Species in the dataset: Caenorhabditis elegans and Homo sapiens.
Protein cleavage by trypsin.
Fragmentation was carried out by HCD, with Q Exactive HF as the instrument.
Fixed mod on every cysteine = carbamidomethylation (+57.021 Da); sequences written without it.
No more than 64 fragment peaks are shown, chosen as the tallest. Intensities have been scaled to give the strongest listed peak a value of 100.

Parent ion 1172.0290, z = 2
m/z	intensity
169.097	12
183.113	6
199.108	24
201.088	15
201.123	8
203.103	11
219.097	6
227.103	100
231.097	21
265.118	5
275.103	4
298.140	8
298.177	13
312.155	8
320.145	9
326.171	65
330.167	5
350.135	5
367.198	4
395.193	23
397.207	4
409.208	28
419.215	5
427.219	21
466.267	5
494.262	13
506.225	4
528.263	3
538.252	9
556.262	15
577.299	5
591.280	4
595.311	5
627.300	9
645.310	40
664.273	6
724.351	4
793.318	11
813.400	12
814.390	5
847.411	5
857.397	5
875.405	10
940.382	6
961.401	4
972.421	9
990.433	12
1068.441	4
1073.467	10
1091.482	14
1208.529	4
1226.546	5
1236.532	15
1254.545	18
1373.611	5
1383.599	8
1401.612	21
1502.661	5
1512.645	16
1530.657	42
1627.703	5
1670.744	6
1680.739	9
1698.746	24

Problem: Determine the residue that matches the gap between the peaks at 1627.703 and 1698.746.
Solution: For a gap of 71.043, the match is alanine (A), with residue mass 71.037.

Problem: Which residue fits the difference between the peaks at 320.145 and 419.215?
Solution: The two peaks differ by 99.070; this matches valine (V), residue mass 99.068.

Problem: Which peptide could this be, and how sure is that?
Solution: EYGLQFHDTYFEPAPEVTEA
Reliability: 99%

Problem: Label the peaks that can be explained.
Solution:
219.097: y2
320.145: y3
419.215: y4
645.310: y6
813.400: y8
350.135: b3
591.280: b5
875.405: b7
990.433: b8
1091.482: b9
1254.545: b10
1401.612: b11
1530.657: b12
1627.703: b13
1698.746: b14
201.088: y2-H2O
627.300: y6-H2O
275.103: b2-H2O
857.397: b7-H2O
972.421: b8-H2O
1073.467: b9-H2O
1236.532: b10-H2O
1383.599: b11-H2O
1512.645: b12-H2O
1680.739: b14-H2O
265.118: a2
847.411: a7
1226.546: a10
1373.611: a11
1502.661: a12
1670.744: a14
169.097: internal PA
183.113: internal VT-H2O
199.108: internal EP-CO
201.123: internal VT
203.103: internal TE-CO
227.103: internal EP
231.097: internal TE
298.140: internal EPA
312.155: internal EVT-H2O
326.171: internal PEV
330.167: internal EVT
395.193: internal EPAP
397.207: internal APEV
427.219: internal PEVT
494.262: internal PAPEV
556.262: internal PEVTE
595.311: internal PAPEVT

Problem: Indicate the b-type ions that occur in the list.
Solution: b3, b5, b7, b8, b9, b10, b11, b12, b13 and b14.

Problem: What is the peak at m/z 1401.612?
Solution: The identity of the m/z 1401.612 peak is b11: the first 11 residues (EYGLQFHDTYF), charge 1+.

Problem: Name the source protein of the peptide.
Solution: Cytochrome b-c1 complex subunit 7 (CELE_T02H6.11, Q9N5E4, Caenorhabditis elegans), residues 35 to 54.